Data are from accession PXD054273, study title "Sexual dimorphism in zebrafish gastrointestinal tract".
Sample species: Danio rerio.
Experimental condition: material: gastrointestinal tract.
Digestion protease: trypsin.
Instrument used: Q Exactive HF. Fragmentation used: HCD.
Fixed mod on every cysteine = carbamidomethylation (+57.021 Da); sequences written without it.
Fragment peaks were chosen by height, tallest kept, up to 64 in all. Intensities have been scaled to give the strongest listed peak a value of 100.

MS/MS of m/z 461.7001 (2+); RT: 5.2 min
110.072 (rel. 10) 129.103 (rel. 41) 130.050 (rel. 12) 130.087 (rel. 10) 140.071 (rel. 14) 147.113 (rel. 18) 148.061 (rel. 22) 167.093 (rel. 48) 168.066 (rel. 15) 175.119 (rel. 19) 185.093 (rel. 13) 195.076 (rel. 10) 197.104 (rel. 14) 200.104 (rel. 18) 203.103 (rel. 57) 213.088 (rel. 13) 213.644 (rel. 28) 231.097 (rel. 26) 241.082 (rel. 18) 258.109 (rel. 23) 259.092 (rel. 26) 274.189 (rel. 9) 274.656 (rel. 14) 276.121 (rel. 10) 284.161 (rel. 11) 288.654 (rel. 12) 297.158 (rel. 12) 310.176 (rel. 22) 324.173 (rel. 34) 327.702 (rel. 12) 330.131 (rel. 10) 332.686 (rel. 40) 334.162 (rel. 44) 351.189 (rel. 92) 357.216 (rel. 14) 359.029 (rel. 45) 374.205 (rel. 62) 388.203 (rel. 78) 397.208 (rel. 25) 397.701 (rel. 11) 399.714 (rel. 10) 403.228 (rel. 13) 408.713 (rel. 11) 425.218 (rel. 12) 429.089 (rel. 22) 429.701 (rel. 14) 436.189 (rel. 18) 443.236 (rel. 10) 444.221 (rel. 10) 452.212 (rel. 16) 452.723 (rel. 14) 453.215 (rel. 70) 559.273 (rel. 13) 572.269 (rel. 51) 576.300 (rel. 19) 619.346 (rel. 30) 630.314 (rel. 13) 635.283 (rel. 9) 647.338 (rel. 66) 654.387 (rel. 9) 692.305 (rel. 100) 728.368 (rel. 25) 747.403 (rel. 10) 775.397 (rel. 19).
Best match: TEGAQCEK
Confidence in the match: 0.95
Calculated monoisotopic mass: 921.3862 Da
Precursor mass error: -0.6 ppm
Matched intensity: 18%
Bond coverage: 4 of 7
Protein match: Basement membrane-specific heparan sulfate proteoglycan core protein isoform X1 (hspg2, A0A8M9PWV8)
Organism: Danio rerio
Neutral mass: 921.386 Da
Order not shown by the fragments: T1-E2, A4-Q5, C6-E7
Peak identities: 129.103 is y1-H2O; 130.087 is y1-NH3; 147.113 is y1; 203.103 is a2; 213.088 is b2-H2O; 231.097 is b2; 436.189 is y3; 635.283 is y5; 692.305 is y6